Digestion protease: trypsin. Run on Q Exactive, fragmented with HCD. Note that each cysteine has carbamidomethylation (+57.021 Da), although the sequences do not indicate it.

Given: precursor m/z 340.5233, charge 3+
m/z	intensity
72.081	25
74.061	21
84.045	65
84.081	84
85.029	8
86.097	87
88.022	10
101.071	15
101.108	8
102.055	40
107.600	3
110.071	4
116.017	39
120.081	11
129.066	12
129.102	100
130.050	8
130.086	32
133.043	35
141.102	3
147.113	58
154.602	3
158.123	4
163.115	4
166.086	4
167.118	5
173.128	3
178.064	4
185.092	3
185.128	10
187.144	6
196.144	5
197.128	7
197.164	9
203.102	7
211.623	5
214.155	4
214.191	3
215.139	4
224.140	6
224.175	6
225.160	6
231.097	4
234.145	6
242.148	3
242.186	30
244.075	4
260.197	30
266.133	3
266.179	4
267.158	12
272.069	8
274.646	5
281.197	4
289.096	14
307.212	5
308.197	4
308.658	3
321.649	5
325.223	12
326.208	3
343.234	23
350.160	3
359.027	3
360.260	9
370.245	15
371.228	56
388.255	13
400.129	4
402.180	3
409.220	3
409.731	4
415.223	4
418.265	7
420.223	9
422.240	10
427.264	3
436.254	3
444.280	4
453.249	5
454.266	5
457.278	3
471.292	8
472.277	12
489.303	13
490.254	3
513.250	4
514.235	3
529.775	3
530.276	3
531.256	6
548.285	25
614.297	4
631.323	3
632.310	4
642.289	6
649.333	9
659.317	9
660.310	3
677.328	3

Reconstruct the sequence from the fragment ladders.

Charge 3+ and m/z 340.5233 put the neutral mass of the precursor at 1018.548 Da.

Series: y; read from: C-terminus; start: water plus a proton (19.018):
y1 147.113: +128.095 = K
y2 260.197: +113.084 = L/I
y3 388.255: +128.058 = Q
y4 548.285: +160.030 = C(+57.02)
y5 677.328: +129.043 = E
The whole peptide (MH+) lies 342.23 above the last y ion, matching a gap, left open

Starting from a proton (1.007), the b series reads from the N-terminus:
b2 242.186: +241.179 = a gap that may be K + L/I (this step gives no order)
b3 343.234: +101.048 = T
b4 472.277: +129.043 = E
b5 632.310: +160.033 = C(+57.02)
End of the b ladder to MH+ - H2O: 369.23 = a gap, left open

The steps fix {241.179}TECQLK, where a mass stands for residues that they leave open. L stands for leucine or isoleucine, which have the same mass.

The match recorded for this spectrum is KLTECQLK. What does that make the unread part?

The gap of 241.179 is KL, calculated 241.179.
The peptide's calculated mass is 1018.548 Da.

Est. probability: 99%
Explained peaks: 147.113 -> y1+, 74.061 -> y1++, 260.197 -> y2+, 388.255 -> y3+, 548.285 -> y4+, 274.646 -> y4++, 677.328 -> y5+, 242.186 -> b2+, 343.234 -> b3+, 472.277 -> b4+, 632.310 -> b5+, 129.102 -> y1-H2O+, 130.086 -> y1-NH3+, 370.245 -> y3-H2O+, 371.228 -> y3-NH3+, 530.276 -> y4-H2O+, 531.256 -> y4-NH3+, 266.133 -> y4-NH3++, 659.317 -> y5-H2O+, 224.175 -> b2-H2O+, 225.160 -> b2-NH3+, 325.223 -> b3-H2O+, 326.208 -> b3-NH3+, 163.115 -> b3-H2O++, 454.266 -> b4-H2O+, 614.297 -> b5-H2O+, 101.108 -> a1+, 214.191 -> a2+, 444.280 -> a4+, 402.180 -> internal CQL, 84.045 -> E-H2O immonium, 84.081 -> K-NH3 immonium, 86.097 -> L/I immonium, 101.071 -> Q immonium, 102.055 -> E immonium, 133.043 -> C(cam) immonium